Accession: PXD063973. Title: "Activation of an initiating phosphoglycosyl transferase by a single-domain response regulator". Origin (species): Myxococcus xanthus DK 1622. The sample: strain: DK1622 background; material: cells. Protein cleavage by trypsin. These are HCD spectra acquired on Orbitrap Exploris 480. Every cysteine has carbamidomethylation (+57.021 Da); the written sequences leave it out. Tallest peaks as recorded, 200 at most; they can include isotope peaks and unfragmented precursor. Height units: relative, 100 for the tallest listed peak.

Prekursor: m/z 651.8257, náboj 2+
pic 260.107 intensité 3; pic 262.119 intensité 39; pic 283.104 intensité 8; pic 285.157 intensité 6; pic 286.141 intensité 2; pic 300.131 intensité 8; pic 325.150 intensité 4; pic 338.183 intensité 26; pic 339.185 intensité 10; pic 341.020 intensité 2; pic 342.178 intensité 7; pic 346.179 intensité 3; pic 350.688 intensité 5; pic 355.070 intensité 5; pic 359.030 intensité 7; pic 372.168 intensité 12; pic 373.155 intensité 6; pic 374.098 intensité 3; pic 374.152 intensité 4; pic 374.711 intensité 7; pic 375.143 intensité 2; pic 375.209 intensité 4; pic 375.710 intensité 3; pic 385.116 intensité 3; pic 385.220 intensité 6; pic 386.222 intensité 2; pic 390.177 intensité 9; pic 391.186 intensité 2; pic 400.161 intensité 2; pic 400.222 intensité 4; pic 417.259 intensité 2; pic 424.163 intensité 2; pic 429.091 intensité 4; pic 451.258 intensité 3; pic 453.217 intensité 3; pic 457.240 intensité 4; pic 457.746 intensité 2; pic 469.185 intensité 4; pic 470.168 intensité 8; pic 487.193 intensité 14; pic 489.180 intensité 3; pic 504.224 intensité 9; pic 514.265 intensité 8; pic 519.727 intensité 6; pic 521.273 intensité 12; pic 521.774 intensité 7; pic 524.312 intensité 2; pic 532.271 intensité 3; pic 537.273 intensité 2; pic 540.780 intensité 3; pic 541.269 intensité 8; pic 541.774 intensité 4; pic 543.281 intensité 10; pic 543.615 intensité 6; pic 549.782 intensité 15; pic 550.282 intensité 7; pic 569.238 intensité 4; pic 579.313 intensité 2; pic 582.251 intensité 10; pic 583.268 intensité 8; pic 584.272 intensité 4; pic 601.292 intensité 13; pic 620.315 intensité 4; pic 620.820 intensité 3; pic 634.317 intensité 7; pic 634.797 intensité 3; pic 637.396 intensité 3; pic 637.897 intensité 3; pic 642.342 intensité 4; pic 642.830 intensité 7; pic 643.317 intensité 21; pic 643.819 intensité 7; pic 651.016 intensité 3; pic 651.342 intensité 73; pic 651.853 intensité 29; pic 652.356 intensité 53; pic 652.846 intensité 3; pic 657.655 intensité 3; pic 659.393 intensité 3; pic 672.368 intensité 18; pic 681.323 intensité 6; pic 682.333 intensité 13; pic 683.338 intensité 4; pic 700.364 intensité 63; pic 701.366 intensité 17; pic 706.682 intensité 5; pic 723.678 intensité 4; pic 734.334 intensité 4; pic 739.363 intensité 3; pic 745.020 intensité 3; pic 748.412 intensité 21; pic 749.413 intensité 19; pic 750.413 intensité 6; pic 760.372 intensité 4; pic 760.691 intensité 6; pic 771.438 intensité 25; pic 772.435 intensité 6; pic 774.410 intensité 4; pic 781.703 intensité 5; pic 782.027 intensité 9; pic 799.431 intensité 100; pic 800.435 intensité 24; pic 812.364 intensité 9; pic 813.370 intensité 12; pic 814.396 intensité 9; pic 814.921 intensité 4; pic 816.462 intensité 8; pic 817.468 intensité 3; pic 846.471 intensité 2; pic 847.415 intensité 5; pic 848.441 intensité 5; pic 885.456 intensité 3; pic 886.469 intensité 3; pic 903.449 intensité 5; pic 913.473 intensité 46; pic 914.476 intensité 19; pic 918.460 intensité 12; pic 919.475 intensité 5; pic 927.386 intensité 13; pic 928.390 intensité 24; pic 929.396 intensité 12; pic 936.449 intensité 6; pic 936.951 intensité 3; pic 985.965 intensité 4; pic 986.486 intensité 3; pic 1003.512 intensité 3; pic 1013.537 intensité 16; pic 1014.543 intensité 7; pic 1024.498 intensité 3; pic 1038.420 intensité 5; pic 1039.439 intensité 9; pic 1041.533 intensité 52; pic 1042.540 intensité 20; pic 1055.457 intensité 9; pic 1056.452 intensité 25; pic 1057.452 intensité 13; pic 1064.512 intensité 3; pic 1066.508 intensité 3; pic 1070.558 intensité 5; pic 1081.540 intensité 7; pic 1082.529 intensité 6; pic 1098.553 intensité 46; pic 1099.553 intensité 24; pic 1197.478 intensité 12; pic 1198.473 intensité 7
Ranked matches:
#1 RVEESVVNQGW (near certain)
PTMs: none; Elemental formula: C56H87N17O19; Theoretical neutral mass: 1301.6364 Da; Error: +0.3 ppm; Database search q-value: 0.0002; Observed mass: 1301.637 Da; Specificity: one end was not made by the enzyme; Order not shown by the fragments: R1-E3
What each peak is: 799.431 = b7+; 700.364 = b6+; 1041.533 = b9+; 913.473 = b8+; 1098.553 = b10+; 262.119 = y2+; 771.438 = a7+; 1099.553 = b10+ 13C; 800.435 = b7+ 13C; 643.317 = precursor-NH3++; 1042.540 = b9+ 13C; 914.476 = b8+ 13C; 672.368 = a6+; 701.366 = b6+ 13C; 1013.537 = a9+; 549.782 = b10++; 487.193 = y4-NH3+; 601.292 = b5+; 521.273 = b9++; 372.168 = y3-H2O+; 390.177 = y3+; 504.224 = y4+; 541.269 = b10-NH3++; 300.131 = internal NQG; 514.265 = b4+; 1081.540 = b10-NH3+; 550.282 = b10++ 13C; 643.819 = precursor-NH3++ 13C; 642.830 = precursor-H2O++; 342.178 = b6-NH3++; 1014.543 = a9+ 13C; 521.774 = b9++ 13C; 772.435 = a7+ 13C; 373.155 = y3-NH3+; 385.220 = b3+; 350.688 = b6++; 1070.558 = a10+; 541.774 = b10-NH3++ 13C; 457.240 = b8++; 400.222 = b7++; 1024.498 = b9-NH3+; 540.780 = b10-H2O++; 457.746 = b8++ 13C; 386.222 = b3+ 13C